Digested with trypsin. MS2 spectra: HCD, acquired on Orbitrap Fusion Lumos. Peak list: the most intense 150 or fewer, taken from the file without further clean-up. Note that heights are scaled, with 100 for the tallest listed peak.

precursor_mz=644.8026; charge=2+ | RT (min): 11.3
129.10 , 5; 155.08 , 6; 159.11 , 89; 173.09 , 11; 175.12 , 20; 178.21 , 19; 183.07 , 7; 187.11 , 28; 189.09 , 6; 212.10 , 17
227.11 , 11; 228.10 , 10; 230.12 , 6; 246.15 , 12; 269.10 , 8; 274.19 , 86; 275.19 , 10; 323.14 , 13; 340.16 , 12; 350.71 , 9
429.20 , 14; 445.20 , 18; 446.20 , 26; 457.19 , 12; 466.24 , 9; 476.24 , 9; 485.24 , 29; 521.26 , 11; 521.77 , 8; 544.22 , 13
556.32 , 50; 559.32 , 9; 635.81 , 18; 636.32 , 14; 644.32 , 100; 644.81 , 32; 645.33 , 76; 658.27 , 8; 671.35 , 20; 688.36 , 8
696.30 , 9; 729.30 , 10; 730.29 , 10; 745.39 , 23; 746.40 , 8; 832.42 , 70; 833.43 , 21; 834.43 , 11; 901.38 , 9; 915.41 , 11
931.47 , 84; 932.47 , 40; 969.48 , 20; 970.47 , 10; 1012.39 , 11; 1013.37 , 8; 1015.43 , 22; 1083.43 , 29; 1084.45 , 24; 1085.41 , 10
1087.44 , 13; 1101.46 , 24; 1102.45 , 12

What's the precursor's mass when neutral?
1287.591 Da [(m/z − 1.00728) × 2].

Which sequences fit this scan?
STMHSGELGDVR
Conf.: very high

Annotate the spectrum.
y_1 = 175.12, y_2 = 274.19, y_5 = 559.32, y_6 = 688.36, y_7 = 745.39, y_8 = 832.42, y_9 = 969.48, y_9^2+ = 485.24, b_2 = 189.09, b_4 = 457.19, b_5 = 544.22, b_7 = 730.29, b_10 = 1015.43, y_6-NH3 = 671.35, y_9-H2O^2+ = 476.24, p^2+ = 644.81, y_2 isotope = 275.19, y_7 isotope = 746.40